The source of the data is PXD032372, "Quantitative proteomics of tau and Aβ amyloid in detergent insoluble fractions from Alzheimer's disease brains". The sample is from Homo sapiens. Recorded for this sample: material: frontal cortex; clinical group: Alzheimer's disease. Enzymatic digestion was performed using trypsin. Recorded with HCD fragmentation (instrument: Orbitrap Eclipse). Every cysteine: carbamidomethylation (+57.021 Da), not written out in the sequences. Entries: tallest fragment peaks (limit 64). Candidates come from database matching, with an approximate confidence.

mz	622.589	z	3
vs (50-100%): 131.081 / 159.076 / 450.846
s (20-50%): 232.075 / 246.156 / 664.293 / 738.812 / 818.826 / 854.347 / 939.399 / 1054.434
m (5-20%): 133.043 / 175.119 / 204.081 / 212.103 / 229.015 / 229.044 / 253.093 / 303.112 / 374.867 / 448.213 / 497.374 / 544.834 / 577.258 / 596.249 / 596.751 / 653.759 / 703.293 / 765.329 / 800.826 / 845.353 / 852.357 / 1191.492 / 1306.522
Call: SAACAVDHDSSTSESDAR [99%]
Chemical formula: C70H112N24O34S | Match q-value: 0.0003 | Observed mass: 1864.745 Da
Matched peaks: y1 (175.119); y2 (246.156); y4 (448.213); y5 (577.258); y6 (664.293); y7 (765.329); y8 (852.357); y9 (939.399); y10 (1054.434); y11 (1191.492); y11++ (596.249); y12 (1306.522); y12++ (653.759); y13++ (703.293); y14++ (738.812); y15++ (818.826); y16++ (854.347); b2 (159.076); y16-H2O++ (845.353); b3-H2O (212.103); a2 (131.081); int AC-CO (204.081); int AC (232.075); int DH (253.093); int AAC (303.112); imm(C(cam)) (133.043); y11++ isotope (596.751)